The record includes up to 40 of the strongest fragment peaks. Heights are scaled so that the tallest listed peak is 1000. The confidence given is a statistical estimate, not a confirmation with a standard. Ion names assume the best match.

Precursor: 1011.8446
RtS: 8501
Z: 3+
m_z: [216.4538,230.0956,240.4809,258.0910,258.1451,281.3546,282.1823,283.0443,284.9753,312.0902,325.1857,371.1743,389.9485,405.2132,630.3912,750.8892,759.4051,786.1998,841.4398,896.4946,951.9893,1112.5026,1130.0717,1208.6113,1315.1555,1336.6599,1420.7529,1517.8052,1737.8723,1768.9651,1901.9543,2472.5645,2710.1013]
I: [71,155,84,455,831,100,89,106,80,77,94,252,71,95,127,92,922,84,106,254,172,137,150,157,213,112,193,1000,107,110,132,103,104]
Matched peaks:
230.0956: int(PC[Carbamidomethyl]-CO)
258.0910: int(PC[Carbamidomethyl])
258.1451: b3
371.1743: int(PC[Carbamidomethyl]I)
405.2132: b4
630.3912: y6
750.8892: y14-NH3++
759.4051: y14++
896.4946: y8
1130.0717: y21++
1315.1555: y24++
1420.7529: y13
1517.8052: y14
Putative peptide: SVAFPC[Carbamidomethyl]ISTGIYGYPPEQAVHEALATVR - 90%
Mods: carbamidomethylation on C6 | Calculated mass: 3032.5066 Da | Bonds covered: 7 of 27 | Source protein: Mono-ADP ribosylhydrolase 1 (MACROD1, A0A671X5Q7) | Position in protein: 296-323 | Species: Sparus aurata | Observed mass: 3032.512 Da | Residues the ladder does not order: S1-A3, P5-I7, S8-Y14, P16-V20, H21-E22, A23-R28

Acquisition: In terms of species, the sample is from Sparus aurata. Digestion protease: trypsin. Which instrument? Q Exactive.